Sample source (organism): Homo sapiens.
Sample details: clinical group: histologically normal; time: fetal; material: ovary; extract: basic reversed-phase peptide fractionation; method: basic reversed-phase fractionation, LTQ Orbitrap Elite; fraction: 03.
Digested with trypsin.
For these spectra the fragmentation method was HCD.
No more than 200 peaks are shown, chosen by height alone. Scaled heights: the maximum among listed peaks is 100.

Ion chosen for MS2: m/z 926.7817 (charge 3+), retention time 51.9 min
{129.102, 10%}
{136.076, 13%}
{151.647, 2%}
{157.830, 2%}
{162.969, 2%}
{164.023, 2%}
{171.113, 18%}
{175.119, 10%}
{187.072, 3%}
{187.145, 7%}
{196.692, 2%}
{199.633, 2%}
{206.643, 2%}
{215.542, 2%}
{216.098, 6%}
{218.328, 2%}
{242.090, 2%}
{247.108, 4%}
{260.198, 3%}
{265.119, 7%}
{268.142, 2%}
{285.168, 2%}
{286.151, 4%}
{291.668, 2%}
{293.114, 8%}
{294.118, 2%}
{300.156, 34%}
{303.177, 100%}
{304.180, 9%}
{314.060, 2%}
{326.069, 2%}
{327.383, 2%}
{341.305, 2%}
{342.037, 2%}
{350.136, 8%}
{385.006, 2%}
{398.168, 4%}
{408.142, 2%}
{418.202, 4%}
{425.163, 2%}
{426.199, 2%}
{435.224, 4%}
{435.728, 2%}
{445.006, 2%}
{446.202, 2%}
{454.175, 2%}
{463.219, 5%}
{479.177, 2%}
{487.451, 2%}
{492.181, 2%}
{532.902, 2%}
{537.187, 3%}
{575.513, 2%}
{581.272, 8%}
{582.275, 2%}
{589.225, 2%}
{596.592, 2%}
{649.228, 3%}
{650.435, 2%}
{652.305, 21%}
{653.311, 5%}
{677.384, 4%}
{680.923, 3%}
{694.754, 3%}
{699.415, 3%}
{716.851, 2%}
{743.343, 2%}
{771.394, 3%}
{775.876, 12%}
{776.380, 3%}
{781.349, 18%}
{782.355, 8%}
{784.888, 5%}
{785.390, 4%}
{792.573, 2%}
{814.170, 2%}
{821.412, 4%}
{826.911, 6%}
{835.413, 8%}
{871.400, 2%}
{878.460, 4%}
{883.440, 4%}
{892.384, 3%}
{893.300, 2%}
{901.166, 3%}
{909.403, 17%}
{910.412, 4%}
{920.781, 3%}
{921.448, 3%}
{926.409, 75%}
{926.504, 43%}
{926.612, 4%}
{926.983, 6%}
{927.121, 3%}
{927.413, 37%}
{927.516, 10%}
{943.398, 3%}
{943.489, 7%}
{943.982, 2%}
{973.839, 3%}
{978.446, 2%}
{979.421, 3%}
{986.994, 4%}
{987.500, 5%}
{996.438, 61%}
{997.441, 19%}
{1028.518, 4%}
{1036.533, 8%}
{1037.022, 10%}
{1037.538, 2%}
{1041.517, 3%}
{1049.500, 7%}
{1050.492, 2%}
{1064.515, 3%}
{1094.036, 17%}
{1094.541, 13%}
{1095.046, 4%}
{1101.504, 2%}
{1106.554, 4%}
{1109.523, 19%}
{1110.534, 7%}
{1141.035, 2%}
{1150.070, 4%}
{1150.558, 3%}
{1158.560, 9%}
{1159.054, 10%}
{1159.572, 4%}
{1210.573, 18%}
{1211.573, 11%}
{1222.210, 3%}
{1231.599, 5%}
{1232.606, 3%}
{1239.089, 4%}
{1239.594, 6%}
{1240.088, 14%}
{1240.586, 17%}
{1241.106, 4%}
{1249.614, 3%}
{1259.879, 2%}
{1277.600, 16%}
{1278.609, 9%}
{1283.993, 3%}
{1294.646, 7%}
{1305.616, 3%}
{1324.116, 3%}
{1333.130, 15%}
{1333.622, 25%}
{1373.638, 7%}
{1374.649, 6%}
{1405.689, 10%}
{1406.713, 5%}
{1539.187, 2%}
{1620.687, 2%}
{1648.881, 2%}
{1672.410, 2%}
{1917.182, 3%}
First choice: LGEYEDVSRVEKYTISQEAYDQR
Assignment confidence: high, 99%
Explained intensity: 63%; Bond coverage: 21 of 22; Protein: Tubulin-folding cofactor B (TBCB, Q99426); Protein positions: 95-117; Neutral mass: 2777.323 Da; Residues whose order the peaks leave open: V10-E11
Peak identities: 136.08: immonium Y, 171.11: b2, 175.12: y1, 187.07: internal GE, 216.10: internal SQ, 247.11: internal YT-H2O, 265.12: internal YT, 285.17: y2-H2O, 286.15: y2-NH3, 293.11: internal EY, 294.12: internal EY+i, 300.16: b3, 303.18: y2, 304.18: y2+i, 350.14: internal GEY, 408.14: internal YED, 418.20: y3, 435.22: a4, 446.20: y7-H2O²⁺, 463.22: b4, 479.18: internal GEYE, 537.19: internal EYED, 581.27: y4, 582.28: y4+i, 652.31: y5, 653.31: y5+i, 775.88: b13-H2O²⁺, 776.38: b13-H2O²⁺+i, 781.35: y6, 782.36: y6+i, 784.89: b13²⁺, 785.39: b13²⁺+i, 835.41: b14²⁺, 883.44: b15-NH3²⁺, 892.38: y7-NH3, 909.40: y7, 910.41: y7+i, 920.78: precursor-H2O³⁺, 943.49: y15²⁺, 943.98: y15²⁺+i, 979.42: y8-NH3, 986.99: y16²⁺, 987.50: y16²⁺+i, 996.44: y8, 997.44: y8+i, 1036.53: y17²⁺, 1049.50: b9, 1094.04: y18²⁺, 1094.54: y18²⁺+i, 1095.05: y18²⁺+2i, 1109.52: y9, 1110.53: y9+i, 1158.56: y19²⁺, 1159.05: y19²⁺+i, 1210.57: y10, 1211.57: y10+i, 1240.09: y20²⁺, 1240.59: y20²⁺+i, 1249.61: a11, 1277.60: b11, 1278.61: b11+i, 1324.12: y22-H2O²⁺, 1333.13: y22²⁺, 1333.62: y22²⁺+i, 1373.64: y11, 1374.65: y11+i, 1405.69: b12